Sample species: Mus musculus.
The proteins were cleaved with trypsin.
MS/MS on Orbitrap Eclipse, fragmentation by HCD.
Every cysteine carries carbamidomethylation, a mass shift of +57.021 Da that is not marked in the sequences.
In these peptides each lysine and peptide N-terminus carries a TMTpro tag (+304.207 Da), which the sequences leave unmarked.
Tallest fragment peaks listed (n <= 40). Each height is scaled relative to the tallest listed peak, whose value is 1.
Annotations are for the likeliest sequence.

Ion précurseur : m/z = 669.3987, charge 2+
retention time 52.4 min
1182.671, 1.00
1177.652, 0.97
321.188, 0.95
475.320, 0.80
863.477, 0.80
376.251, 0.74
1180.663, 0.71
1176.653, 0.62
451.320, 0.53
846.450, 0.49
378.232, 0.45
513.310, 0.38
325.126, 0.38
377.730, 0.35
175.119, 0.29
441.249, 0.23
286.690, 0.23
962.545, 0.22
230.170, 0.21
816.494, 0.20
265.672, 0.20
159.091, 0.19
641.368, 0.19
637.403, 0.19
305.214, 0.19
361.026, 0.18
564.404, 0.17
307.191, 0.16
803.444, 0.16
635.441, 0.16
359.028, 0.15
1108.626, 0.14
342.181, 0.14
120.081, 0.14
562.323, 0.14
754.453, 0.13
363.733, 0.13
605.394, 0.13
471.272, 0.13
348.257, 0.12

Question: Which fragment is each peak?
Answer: y1 +R 175.119 | y7 863.477 | y8 +V 962.545 | b1 +A 376.251 | b2 +V 475.320 | b5 +PPF 816.494 | y7-NH3 846.450 | a1 348.257 | int(PPF) 342.181 | int(VPPF) 441.249 | imm(F) 120.081 | tag ion 305.214

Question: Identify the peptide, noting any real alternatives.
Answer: AVPPFVFTR
Conf.: 0.98